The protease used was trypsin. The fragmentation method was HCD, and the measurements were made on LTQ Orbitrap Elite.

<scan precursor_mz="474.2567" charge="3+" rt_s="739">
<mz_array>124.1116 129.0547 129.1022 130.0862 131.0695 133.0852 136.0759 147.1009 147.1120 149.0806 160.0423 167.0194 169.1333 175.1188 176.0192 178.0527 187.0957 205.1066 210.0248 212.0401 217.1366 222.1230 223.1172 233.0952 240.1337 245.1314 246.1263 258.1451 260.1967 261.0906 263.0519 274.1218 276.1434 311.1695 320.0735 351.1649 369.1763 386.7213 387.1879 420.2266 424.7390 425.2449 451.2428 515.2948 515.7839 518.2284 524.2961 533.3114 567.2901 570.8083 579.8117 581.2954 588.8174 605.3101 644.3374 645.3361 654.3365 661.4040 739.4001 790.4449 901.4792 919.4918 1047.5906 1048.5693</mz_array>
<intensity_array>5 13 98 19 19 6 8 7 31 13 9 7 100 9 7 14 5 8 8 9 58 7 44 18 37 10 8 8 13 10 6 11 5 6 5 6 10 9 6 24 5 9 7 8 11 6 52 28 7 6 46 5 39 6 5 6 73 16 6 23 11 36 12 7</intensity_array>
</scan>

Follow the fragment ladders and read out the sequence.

The precursor is at m/z 474.2567, its charge is 3+, and its neutral mass is 1419.748 Da.

Beginning at water plus a proton (19.018), read the y ions from the C-terminus:
y1 147.1120: +128.0942 = K
y2 260.1967: +113.0847 = L/I
y3 420.2266: +160.0299 = C(+57.02)
y4 533.3114: +113.0848 = L/I
y5 661.4040: +128.0926 = K
y6 790.4449: +129.0409 = E
y7 919.4918: +129.0469 = E
y8 1047.5906: +128.0988 = K
From: last y ion; to: whole peptide (MH+); difference: 373.16 = a gap that this step does not resolve

Sequence with mass gaps: <gap 373.16>KEEKLC[Carbamidomethyl]LK. L is written for L/I.

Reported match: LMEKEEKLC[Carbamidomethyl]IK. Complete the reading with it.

LME weighs 373.167, for the gap of 373.16.
Whole peptide: calculated 1419.747 Da, measured 1419.748.

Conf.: 0.99
Fragment annotation: y1-H2O at 129.10, y1-NH3 at 130.09, y1 at 147.11, a2 at 217.14, ME-CO internal at 233.10, EK-H2O internal at 240.13, b2 at 245.13, LC[Carbamidomethyl]-CO internal at 246.13, EK internal at 258.15, y2 at 260.20, ME internal at 261.09, LC[Carbamidomethyl] internal at 274.12, EKE-H2O internal at 369.18, y6-H2O²⁺ at 386.72, EKE internal at 387.19, y3 at 420.23, y7-H2O²⁺ at 451.24, y8-H2O²⁺ at 515.29, y8-NH3²⁺ at 515.78, MEKE internal at 518.23, y8²⁺ at 524.30, y4 at 533.31, y9-H2O²⁺ at 579.81, y9²⁺ at 588.82, y10-H2O²⁺ at 645.34, y10²⁺ at 654.34, y5 at 661.40, y6 at 790.44, y7-H2O at 901.48, y7 at 919.49, y8 at 1047.59